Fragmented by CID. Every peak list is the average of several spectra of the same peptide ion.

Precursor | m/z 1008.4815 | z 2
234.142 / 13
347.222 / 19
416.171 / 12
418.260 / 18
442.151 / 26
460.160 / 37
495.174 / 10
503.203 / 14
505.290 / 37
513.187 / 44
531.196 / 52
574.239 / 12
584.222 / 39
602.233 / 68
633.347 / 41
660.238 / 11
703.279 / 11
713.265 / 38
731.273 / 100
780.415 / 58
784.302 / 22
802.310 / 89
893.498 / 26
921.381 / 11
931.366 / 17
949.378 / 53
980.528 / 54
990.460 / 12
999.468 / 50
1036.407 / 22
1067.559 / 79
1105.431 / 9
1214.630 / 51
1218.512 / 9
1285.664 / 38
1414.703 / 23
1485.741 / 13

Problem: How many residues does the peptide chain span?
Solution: Its length is 20 residues.

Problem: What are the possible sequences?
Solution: ADDGTAAEAFSSLFQSALSK (99%)

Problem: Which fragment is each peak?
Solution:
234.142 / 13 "y(2)"
347.222 / 19 "y(3)"
416.171 / 12 "unassigned"
418.260 / 18 "y(4)"
442.151 / 26 "b(5)-18"
460.160 / 37 "b(5)"
495.174 / 10 "unassigned"
503.203 / 14 "a(6)"
505.290 / 37 "y(5)"
513.187 / 44 "b(6)-18"
531.196 / 52 "b(6)"
574.239 / 12 "a(7)"
584.222 / 39 "b(7)-18"
602.233 / 68 "b(7)"
633.347 / 41 "y(6)"
660.238 / 11 "unassigned"
703.279 / 11 "a(8)"
713.265 / 38 "b(8)-18"
731.273 / 100 "b(8)"
780.415 / 58 "y(7)"
784.302 / 22 "b(9)-18"
802.310 / 89 "b(9)"
893.498 / 26 "y(8)"
921.381 / 11 "a(10)"
931.366 / 17 "b(10)-18"
949.378 / 53 "b(10)"
980.528 / 54 "y(9)"
990.460 / 12 "unassigned"
999.468 / 50 "prec-18^2+"
1036.407 / 22 "b(11)"
1067.559 / 79 "y(10)"
1105.431 / 9 "b(12)-18"
1214.630 / 51 "y(11)"
1218.512 / 9 "b(13)-18"
1285.664 / 38 "y(12)"
1414.703 / 23 "y(13)"
1485.741 / 13 "y(14)"

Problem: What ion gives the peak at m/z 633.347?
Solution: The identity of the m/z 633.347 peak is y(6): the last 6 residues (QSALSK), charge 1+.

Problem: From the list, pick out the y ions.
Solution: y2, y3, y4, y5, y6, y7, y8, y9, y10, y11, y12, y13 and y14.

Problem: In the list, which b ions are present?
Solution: b5, b6, b7, b8, b9, b10 and b11.

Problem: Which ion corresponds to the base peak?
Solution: m/z 731.273, ion b(8), the first 8 residues (ADDGTAAE), charge 1+.